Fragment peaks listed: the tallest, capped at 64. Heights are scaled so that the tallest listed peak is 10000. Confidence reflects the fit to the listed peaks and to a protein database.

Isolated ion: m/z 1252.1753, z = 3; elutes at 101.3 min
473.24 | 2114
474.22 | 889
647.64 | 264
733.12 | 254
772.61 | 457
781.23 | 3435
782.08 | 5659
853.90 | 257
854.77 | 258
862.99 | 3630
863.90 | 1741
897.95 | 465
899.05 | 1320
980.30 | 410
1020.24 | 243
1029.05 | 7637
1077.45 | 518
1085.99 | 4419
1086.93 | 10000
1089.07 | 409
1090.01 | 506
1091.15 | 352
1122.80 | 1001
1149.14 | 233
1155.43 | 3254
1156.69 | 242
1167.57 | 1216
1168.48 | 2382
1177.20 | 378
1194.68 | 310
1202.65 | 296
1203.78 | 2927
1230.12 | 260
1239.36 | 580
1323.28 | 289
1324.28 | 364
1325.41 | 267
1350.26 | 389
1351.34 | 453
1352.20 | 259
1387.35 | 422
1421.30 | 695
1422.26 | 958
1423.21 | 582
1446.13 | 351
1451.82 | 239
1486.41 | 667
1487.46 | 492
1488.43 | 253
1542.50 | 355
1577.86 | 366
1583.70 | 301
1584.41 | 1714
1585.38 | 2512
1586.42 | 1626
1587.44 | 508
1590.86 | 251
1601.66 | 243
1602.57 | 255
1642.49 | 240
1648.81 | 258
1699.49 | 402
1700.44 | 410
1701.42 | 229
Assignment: [Acetyl]-SYPADDYES[Phospho]EAAYDPYAYPGDYDMHTGDPK[TMT6plex] (prob. 0.50); or [Acetyl]-S[Phospho]YPADDYESEAAYDPYAYPGDYDMHTGDPK[TMT6plex] (prob. 0.40)
Same sequence; the site is what is uncertain.
Protein's organism: Mus musculus; Neutral mass: 3753.504 Da
Marked peaks for the first candidate:
y2 473.24
y2 13C 474.22
y12^2 781.23
y13^2 862.99
b15^2 899.05
y17^2 1085.99
y27^3 1122.80
y18^2 1167.57
b12-H3PO4 1323.28
b11 1350.26
b24-H3PO4^2 1387.35
b12 1421.30
b13-H3PO4 1486.41
b13-H3PO4 13C 1487.46
b13 1584.41
b14 1699.49
b14 13C 1700.44

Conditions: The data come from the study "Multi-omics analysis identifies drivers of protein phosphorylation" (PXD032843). The sample was sourced from Mus musculus. The enzyme used for digestion was trypsin. For these spectra the fragmentation method was CID. Fragments were measured at unit resolution, so match them within 0.5 m/z.